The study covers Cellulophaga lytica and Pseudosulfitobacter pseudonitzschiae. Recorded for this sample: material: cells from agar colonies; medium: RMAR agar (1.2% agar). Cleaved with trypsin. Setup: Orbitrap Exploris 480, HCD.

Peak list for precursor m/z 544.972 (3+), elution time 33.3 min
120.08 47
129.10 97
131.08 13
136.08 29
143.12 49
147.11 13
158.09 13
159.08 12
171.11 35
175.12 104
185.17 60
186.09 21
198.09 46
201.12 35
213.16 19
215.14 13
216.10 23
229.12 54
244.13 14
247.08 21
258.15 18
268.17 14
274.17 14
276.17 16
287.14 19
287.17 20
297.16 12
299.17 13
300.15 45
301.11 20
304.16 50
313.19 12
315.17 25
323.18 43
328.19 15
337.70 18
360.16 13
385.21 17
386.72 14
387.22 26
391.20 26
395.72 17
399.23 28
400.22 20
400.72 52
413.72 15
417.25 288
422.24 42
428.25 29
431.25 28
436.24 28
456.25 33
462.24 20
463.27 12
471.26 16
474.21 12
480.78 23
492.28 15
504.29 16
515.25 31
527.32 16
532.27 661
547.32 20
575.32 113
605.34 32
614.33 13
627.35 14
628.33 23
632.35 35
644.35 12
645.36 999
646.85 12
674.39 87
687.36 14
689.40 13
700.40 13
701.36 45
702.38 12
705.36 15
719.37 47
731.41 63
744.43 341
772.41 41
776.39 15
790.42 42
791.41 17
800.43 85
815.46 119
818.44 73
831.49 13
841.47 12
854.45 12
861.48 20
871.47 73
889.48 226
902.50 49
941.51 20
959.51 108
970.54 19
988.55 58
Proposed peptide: FKDLAVGSAVLDLER
Match confidence: 98%
PTMs: none
Calculated mass: 1631.8883 Da
Share of listed intensity explained: 81%
Order taken from the database: F1-K2
Assignments: 120.08 F immonium, 131.08 internal-SA-CO, 143.12 internal-AV-CO, 158.09 y1-NH3, 159.08 internal-SA, 171.11 internal-AV, 175.12 y1, 185.17 internal-VL-CO, 198.09 internal-GSA-H2O, 201.12 internal-DL-CO, 213.16 internal-VL, 216.10 internal-GSA, 229.12 internal-DL, 244.13 b4-NH3²⁺, 258.15 internal-SAV, 276.17 b2, 287.14 y2-NH3, 300.15 internal-DLA, 304.16 y2, 315.17 internal-AVGS, 323.18 y5²⁺, 328.19 internal-VLD, 337.70 b6²⁺, 391.20 b3, 399.23 y7-H2O²⁺, 400.22 y3-NH3, 400.72 b8-H2O²⁺, 417.25 y3, 428.25 internal-KDLA, 436.24 b9-H2O²⁺, 471.26 y9-H2O²⁺, 504.29 b4, 515.25 y4-NH3, 532.27 y4, 547.32 a5, 575.32 b5, 627.35 y5-H2O, 628.33 y5-NH3, 645.36 y5, 674.39 b6, 731.41 b7, 744.43 y6, 800.43 b8-H2O, 815.46 y7, 818.44 b8, 871.47 b9-H2O, 889.48 b9, 902.50 y8, 941.51 y9-H2O, 959.51 y9, 970.54 b10-H2O, 988.55 b10